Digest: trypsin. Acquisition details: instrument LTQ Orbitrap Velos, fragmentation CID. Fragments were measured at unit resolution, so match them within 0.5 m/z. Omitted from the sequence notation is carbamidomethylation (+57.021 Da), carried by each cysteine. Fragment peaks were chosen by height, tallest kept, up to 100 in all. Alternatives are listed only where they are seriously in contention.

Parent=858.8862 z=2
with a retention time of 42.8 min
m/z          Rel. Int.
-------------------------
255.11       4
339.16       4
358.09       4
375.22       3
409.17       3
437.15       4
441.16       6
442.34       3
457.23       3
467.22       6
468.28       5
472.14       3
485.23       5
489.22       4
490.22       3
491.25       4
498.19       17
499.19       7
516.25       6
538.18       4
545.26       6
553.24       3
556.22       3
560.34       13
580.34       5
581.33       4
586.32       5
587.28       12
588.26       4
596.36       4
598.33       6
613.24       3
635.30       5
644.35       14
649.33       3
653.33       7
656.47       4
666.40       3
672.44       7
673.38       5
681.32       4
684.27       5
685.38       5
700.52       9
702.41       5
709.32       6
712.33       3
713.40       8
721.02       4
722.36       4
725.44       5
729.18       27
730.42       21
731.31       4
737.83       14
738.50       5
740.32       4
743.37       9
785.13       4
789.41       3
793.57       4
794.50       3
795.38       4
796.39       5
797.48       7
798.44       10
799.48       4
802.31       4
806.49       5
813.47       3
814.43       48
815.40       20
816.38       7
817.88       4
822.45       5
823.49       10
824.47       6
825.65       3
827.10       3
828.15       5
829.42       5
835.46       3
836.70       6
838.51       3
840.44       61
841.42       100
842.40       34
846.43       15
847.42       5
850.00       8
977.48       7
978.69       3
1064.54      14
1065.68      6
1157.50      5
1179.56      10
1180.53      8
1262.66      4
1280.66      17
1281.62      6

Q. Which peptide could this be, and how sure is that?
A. IEGHTDSMGNDASNLR
Confidence: very high

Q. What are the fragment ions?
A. 409.17 (a(4)) | 437.15 (b(4)) | 560.34 (y(5)) | 635.30 (b(6)-H2O) | 653.33 (b(6)) | 700.52 (y(13)-H2O^2+) | 712.33 (a(7)) | 722.36 (b(7)-H2O) | 737.83 (y(14)^2+) | 740.32 (b(7)) | 789.41 (y(7)) | 829.42 (y(8)-NH3) | 846.43 (y(8)) | 847.42 (y(8) isotope) | 977.48 (y(9)) | 1064.54 (y(10)) | 1065.68 (y(10) isotope) | 1157.50 (b(11)) | 1179.56 (y(11)) | 1180.53 (y(11) isotope) | 1262.66 (y(12)-H2O) | 1280.66 (y(12)) | 1281.62 (y(12) isotope)